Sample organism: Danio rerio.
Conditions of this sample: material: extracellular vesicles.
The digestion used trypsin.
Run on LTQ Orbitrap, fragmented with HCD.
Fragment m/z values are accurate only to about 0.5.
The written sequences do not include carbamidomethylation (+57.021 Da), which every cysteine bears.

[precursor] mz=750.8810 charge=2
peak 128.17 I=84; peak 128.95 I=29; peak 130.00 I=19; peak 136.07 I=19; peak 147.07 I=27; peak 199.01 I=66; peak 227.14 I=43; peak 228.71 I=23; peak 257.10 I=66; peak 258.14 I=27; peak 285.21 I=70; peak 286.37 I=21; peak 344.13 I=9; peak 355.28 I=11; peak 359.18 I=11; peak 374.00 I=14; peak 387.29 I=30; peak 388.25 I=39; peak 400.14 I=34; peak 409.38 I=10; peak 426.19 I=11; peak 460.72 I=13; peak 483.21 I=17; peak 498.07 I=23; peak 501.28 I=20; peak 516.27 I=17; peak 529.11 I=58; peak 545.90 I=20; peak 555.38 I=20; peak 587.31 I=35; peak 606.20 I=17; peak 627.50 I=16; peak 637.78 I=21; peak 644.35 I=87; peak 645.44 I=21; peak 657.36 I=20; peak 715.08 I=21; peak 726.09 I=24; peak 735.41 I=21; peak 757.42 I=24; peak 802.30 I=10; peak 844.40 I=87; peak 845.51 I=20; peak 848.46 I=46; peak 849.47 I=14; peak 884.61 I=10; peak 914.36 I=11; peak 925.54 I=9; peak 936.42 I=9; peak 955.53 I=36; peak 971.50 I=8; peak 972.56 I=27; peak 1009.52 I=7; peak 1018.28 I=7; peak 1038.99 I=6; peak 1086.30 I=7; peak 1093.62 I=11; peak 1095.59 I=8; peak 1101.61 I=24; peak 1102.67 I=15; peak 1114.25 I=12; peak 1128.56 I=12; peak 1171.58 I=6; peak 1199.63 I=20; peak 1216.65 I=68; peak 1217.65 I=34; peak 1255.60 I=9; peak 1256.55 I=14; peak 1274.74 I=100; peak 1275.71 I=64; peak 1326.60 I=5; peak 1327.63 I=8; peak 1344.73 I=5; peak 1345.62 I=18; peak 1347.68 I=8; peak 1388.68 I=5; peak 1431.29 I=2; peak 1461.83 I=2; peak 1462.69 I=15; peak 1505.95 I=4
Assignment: (+42.01)-IEDEQSLGAQLQK
Confidence: strong
Backbone bonds with an ion: 11 of 12 | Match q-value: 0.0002 | Order taken from the database: L11-Q12
Marked peaks: 128.17 [a1], 147.07 [y1], 257.10 [a2], 285.21 [b2], 388.25 [y3], 400.14 [b3], 501.28 [a4], 516.27 [y4], 529.11 [b4], 587.31 [y5], 644.35 [y6], 645.44 [y6 isotope], 657.36 [b5], 757.42 [y7], 844.40 [y8], 845.51 [y8 isotope], 914.36 [b8], 955.53 [y9-17], 972.56 [y9], 1095.59 [b10-18], 1101.61 [y10], 1102.67 [y10 isotope], 1216.65 [y11], 1217.65 [y11 isotope], 1326.60 [a12], 1327.63 [y12-18], 1345.62 [y12]